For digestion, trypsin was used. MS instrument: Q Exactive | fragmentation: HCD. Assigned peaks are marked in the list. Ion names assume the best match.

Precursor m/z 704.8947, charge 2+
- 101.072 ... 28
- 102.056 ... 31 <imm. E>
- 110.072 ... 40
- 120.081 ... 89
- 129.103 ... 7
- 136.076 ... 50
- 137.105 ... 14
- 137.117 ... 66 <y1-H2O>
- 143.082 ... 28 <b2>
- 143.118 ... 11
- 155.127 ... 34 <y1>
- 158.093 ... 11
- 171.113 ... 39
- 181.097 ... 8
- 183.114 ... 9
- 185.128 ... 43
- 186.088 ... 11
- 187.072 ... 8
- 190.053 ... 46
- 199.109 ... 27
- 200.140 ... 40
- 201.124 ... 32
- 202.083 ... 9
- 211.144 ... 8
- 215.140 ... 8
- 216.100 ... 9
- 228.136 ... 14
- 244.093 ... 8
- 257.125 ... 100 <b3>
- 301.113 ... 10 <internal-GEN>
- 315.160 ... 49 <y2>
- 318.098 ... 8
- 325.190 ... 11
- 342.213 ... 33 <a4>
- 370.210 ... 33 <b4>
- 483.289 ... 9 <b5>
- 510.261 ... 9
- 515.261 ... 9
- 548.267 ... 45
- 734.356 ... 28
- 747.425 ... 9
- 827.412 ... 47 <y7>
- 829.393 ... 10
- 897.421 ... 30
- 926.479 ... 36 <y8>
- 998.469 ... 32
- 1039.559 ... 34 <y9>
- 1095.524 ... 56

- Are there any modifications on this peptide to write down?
  Yes, carbamidomethylation on C12 and a heavy SILAC label on K13.

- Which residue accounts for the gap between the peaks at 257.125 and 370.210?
  Spacing 113.085 -> leucine or isoleucine (L/I), residue mass 113.084.

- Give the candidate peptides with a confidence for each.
  AANILVGENLVC[+57.0215]K[+8.0142] (secure, 99%)

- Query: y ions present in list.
  y1, y2, y7, y8 and y9.